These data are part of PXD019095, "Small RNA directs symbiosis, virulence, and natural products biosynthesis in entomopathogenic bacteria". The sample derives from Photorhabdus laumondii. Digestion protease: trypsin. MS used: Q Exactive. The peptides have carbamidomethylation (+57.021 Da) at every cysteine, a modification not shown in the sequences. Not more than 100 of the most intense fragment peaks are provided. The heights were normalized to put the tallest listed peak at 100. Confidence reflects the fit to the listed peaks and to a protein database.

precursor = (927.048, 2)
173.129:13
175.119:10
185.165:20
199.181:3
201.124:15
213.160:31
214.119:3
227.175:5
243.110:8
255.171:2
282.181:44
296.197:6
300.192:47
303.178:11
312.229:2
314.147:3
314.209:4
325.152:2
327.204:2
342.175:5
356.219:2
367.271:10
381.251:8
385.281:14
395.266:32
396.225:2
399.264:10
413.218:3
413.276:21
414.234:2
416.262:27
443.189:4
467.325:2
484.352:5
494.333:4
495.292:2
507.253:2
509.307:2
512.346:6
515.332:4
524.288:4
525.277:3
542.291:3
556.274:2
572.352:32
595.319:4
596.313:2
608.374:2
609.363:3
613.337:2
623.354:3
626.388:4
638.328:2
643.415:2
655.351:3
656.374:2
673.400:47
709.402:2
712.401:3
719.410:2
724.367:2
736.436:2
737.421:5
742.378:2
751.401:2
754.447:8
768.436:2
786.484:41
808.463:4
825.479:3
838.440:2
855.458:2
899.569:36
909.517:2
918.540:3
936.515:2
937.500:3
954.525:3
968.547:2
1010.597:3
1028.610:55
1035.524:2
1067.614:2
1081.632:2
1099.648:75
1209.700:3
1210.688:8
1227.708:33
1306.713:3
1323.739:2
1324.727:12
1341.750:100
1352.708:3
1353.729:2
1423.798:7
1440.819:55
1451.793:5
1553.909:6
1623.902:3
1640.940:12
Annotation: y1 +R 175.119, y2 +Q 303.178, y3 +L 416.262, y4 +V 515.332, y5 +G 572.352, y6 +T 673.400, y7 +L 786.484, y8 +L 899.569, y9 +E 1028.610, y10 +A 1099.648, y11 +Q 1227.708, y12 +N 1341.750, y13 +V 1440.819, y14 +I 1553.909, y15 +S 1640.940, b2 +VL 213.160, b3 +S 300.192, b4 +I 413.276, b5 +V 512.346, b6 +N 626.388, b7 +Q 754.447, b8 +A 825.479, b9 +E 954.525, b10 +L 1067.614, y6-NH3 656.374, y9-H2O 1010.597, y10-H2O 1081.632, y11-H2O 1209.700, y11-NH3 1210.688, y12-H2O 1323.739, y12-NH3 1324.727, y13-NH3 1423.798, y13-NH3 2+ 712.401, y15-NH3 1623.902, b3-H2O 282.181, b4-H2O 395.266, b5-H2O 494.333, b6-H2O 608.374, b6-NH3 609.363, b7-H2O 736.436, b7-NH3 737.421, b8-NH3 808.463, b9-H2O 936.515, b9-NH3 937.500, a2 185.165, a4 385.281, a5 484.352, prec-NH3 2+ 918.540, internal-LS-CO 173.129, internal-LL-CO 199.181, internal-LS 201.124, internal-VN 214.119, internal-LL 227.175, internal-NQ 243.110, internal-LSI-H2O 296.197, internal-NQA 314.147, internal-LSI 314.209, internal-IVN 327.204, internal-VNQ 342.175, internal-ELL 356.219, internal-VNQA 413.218, internal-SIVN 414.234, internal-NQAE 443.189
Best candidate: VLSIVNQAELLTGVLQR
Confidence in the match: 99%
Other contenders: none close
Modified residues: none; Elemental formula: C82H145N23O25; Taxon: Photorhabdus laumondii; Order taken from the database: V1-L2